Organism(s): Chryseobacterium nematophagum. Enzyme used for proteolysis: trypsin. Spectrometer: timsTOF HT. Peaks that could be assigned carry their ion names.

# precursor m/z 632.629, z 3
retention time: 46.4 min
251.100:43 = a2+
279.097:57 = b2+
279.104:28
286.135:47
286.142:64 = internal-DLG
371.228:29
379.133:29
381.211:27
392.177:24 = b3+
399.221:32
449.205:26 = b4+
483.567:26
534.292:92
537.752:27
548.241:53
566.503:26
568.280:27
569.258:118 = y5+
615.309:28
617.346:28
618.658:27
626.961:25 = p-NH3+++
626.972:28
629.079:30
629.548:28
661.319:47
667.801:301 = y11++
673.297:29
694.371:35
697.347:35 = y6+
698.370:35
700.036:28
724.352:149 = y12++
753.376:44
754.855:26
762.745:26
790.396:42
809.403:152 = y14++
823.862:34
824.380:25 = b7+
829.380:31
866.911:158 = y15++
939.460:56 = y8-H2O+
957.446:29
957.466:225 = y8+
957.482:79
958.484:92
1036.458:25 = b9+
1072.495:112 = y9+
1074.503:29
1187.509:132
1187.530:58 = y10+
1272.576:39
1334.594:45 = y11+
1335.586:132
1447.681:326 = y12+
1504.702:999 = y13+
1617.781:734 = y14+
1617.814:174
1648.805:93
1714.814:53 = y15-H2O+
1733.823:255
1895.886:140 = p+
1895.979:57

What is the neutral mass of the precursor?
A neutral mass of 1894.865 Da follows from (m/z − 1.00728) × 3.

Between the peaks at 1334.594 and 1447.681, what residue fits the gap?
Observed 113.087, residue mass 113.084, matched to leucine or isoleucine (L/I).

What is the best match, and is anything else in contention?
YDLGLFDDPYKYGDSK - 99%

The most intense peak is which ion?
Assignment for m/z 1504.702: y13+, i.e. the last 13 residues (GLFDDPYKYGDSK), charge 1+.

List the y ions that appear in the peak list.
y5, y6, y8, y9, y10, y11, y12, y13, y14 and y15.

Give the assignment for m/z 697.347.
m/z 697.347 represents y6+, namely the last 6 residues (KYGDSK), charge 1+.

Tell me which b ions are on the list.
b2, b3, b4, b7 and b9.